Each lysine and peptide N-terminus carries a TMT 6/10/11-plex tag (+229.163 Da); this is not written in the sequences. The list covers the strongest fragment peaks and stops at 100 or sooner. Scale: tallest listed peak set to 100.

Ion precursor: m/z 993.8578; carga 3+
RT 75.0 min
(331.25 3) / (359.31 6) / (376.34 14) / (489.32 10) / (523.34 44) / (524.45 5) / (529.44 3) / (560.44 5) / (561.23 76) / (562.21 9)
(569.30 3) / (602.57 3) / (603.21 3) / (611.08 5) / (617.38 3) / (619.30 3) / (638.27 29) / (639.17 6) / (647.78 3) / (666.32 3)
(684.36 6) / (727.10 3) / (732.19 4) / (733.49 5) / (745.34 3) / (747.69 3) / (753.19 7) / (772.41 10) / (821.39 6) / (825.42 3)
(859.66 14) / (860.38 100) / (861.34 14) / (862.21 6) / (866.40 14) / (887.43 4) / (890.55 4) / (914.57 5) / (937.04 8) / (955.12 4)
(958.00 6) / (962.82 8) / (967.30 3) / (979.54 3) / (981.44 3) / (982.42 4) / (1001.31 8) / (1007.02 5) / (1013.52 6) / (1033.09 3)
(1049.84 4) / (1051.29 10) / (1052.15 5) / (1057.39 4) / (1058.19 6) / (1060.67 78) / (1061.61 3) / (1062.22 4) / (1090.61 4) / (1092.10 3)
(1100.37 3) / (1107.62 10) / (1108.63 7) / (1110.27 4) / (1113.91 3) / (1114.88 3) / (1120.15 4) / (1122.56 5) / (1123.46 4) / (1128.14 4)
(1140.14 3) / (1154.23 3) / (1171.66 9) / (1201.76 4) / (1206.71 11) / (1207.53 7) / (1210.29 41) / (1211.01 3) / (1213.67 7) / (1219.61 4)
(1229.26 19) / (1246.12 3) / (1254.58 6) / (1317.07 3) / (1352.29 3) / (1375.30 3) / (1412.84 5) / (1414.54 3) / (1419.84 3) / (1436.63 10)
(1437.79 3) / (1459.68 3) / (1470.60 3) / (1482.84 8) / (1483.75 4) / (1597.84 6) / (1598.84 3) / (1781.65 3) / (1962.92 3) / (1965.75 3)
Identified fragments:
376.34 → y1 +K
523.34 → y2 +F
638.27 → y3 +D
866.40 → y5 +ID
979.54 → y6 +L
1107.62 → y7 +Q
1206.71 → y8 +V
1436.63 → y10 +MV
955.12 → y12++ +KD
1060.67 → y14++ +PN
1210.29 → y17++ +PSD
561.23 → b3 +ESD
745.34 → b5 +PS
860.38 → b6 +D
772.41 → b10++
887.43 → b12++ +MV
937.04 → b13++ +V
1001.31 → b14++ +Q
1171.66 → b17++ +LID
1229.26 → b18++ +D
1090.61 → y7-NH3
331.25 → a1
524.45 → y2 13C
562.21 → b3 13C
639.17 → y3 13C
861.34 → b6 13C
1108.63 → y7 13C
1207.53 → y8 13C
1437.79 → y10 13C
Match: ESDPSDPNKDMVVQLIDDFK
Assignment confidence: 99%
Modified residues: only the fixed ones
Molecular formula: C122[13C]12H214N27[15N]3O43S
Calculated mass: 2978.5515 Da
Mass error: +0.0 ppm
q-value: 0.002
Neutral mass: 2978.552 Da
Order not fixed by the main ion series: E1-D3, P4-S5, P7-N8, K9-D10, M11-V12, I16-D17

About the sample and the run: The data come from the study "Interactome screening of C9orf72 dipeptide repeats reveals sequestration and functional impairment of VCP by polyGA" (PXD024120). Organism(s): Homo sapiens. Conditions of this sample: strain: HEK293T; material: cells; extract: streptavidin pull-down of biotinylated proteins; mixed conditions: BioID2 alone, BioID2-polyGP, -polyGA, -polyPA, -polyGR, -polyPR, pools. Digestion protease: trypsin. Mass spectrometer Orbitrap Fusion Lumos, fragmentation CID. Fragment masses are of low resolution, good to about 0.5 m/z.